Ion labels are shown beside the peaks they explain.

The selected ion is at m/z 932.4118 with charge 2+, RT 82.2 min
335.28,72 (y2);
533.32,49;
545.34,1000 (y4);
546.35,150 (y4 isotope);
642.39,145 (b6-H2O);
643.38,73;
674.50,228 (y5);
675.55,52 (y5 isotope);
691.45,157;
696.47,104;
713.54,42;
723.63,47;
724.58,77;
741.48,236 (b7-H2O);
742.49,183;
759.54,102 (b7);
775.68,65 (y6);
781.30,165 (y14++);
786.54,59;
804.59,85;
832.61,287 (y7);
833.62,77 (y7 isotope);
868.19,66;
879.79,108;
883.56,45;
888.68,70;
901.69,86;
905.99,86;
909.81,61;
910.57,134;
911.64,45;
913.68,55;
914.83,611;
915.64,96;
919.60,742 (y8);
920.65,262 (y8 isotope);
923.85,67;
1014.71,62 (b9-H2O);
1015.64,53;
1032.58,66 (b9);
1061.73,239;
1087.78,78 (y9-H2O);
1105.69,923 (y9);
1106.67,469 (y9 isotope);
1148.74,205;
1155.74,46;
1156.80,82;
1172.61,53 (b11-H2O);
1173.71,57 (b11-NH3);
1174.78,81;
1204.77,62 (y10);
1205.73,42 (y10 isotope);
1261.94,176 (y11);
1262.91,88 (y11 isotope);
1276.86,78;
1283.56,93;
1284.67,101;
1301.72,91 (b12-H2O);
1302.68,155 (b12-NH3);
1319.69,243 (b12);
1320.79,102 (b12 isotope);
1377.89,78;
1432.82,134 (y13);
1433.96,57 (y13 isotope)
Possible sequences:
1) E(me)C(cam)QGNGVWSGTEPIC(cam)R: 0.90
Modifications: methylation on E1, carbamidomethylation on C2 and carbamidomethylation on C15 | Molecular formula: C76H118N24O27S2 | Matched intensity: 65% | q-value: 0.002 | Protein: Complement C2 (C2, P06681) | Residues the ladder does not order: E1-C2, G4-N5, P13-I14, C15-R16

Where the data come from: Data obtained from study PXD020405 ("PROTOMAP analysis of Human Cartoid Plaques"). Taxonomy: Homo sapiens. Sample conditions: material: carotid atherosclerotic plaque tissue; clinical group: carotid atherosclerosis; method: SDS-PAGE in-gel tryptic digest, label-free LC-MS/MS; fraction: gel band 5. Proteolytic enzyme: trypsin. Fragmentation by CID. The fragment scans are low resolution (about ±0.5 m/z).